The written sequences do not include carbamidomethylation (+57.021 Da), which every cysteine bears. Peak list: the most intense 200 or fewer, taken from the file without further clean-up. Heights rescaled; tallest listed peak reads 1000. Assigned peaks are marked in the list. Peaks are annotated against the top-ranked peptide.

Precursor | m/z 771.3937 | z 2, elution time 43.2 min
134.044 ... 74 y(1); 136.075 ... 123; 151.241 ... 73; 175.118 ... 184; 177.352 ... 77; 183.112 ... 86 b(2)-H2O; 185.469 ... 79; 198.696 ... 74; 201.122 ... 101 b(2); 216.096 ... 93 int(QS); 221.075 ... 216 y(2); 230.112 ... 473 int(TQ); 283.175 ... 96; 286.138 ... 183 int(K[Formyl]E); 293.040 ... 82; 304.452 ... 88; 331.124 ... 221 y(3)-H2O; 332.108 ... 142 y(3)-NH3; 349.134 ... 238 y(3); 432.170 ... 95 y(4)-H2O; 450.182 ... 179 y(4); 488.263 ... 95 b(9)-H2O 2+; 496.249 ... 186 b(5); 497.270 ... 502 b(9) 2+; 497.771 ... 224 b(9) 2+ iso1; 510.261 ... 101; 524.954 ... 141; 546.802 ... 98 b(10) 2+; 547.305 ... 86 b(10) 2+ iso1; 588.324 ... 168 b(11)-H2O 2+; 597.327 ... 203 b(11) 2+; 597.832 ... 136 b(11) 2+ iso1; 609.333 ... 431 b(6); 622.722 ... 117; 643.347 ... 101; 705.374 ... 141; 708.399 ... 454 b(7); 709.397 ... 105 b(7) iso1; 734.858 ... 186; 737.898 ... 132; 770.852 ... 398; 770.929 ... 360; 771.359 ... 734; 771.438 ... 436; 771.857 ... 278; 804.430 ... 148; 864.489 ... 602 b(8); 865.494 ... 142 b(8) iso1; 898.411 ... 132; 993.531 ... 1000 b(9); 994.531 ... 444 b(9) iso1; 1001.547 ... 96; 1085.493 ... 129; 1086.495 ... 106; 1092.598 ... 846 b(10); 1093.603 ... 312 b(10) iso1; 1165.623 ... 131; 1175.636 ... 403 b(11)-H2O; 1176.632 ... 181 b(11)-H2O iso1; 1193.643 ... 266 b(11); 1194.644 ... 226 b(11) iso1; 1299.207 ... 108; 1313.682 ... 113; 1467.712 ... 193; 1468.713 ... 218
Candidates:
1. VTSHAIVK[Formyl]EVTQSD: 90%
Modified residues: formylation on K8 | Monoisotopic mass: 1540.7733 Da | Error: -0.3 ppm | Intensity explained: 63% | Cleavages seen: 10 of 13 | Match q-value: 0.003 | From protein: Neurofilament medium polypeptide (NEFM, P07197) | Protein's organism: Homo sapiens

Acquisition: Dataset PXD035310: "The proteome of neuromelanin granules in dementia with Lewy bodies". The sample comes from Homo sapiens. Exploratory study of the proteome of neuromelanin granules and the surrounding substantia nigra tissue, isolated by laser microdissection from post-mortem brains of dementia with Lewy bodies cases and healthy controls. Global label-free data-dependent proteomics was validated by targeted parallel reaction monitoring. For digestion, trypsin was used. Fragment spectra were generated by HCD and measured on Orbitrap Fusion Lumos.